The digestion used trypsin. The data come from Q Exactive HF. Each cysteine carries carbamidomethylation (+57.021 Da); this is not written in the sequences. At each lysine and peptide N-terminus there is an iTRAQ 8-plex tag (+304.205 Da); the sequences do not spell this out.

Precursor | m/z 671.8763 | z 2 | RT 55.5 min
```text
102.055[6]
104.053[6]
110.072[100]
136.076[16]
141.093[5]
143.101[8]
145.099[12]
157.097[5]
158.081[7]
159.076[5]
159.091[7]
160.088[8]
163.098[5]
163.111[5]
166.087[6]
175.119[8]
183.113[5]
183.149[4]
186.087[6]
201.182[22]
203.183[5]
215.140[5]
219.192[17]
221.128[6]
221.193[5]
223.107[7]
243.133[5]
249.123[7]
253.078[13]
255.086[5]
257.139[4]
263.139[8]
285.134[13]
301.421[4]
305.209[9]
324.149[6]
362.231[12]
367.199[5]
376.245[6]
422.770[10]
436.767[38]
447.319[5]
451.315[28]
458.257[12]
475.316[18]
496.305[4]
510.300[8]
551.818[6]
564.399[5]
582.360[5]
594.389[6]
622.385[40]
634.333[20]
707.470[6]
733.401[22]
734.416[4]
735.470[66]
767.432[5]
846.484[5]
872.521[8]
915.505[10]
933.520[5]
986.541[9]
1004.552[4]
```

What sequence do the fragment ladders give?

The neutral mass is 1341.738 Da for the 2+ precursor at m/z 671.8763.

y ladder, read from the C-terminal end, beginning with water plus a proton (19.018):
y1 166.087: +147.069 = F
y2 223.107: +57.020 = G
y3 324.149: +101.042 = T
Difference between MH+ and the last y ion: 1018.60 = an unresolved gap

The b-ion series, read from the N-terminus, with a start of 1.007 (one proton):
b1 362.231: +361.224 = G with the terminal +304.21
b2 475.316: +113.085 = L/I
b3 622.385: +147.069 = F
b4 735.470: +113.085 = L/I
b5 872.521: +137.051 = H

b 872.521 plus y 324.149 differs from the neutral mass plus two protons by 147.08 = F

The peptide assignment is GIFLHFTGF, for which the calculated mass is 1341.739 Da. These steps cannot tell L from I.

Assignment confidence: almost certain
Marked peaks: 110.072 (H immonium) | 159.076 (internal-TG) | 166.087 (y1+) | 221.128 (internal-FT-CO) | 223.107 (y2+) | 249.123 (internal-FT) | 257.139 (internal-HF-CO) | 285.134 (internal-HF) | 305.209 (cleaved tag) | 324.149 (y3+) | 362.231 (b1+) | 436.767 (b5++) | 447.319 (a2+) | 475.316 (b2+) | 510.300 (b6++) | 551.818 (b7-H2O++) | 594.389 (a3+) | 622.385 (b3+) | 707.470 (a4+) | 735.470 (b4+) | 872.521 (b5+)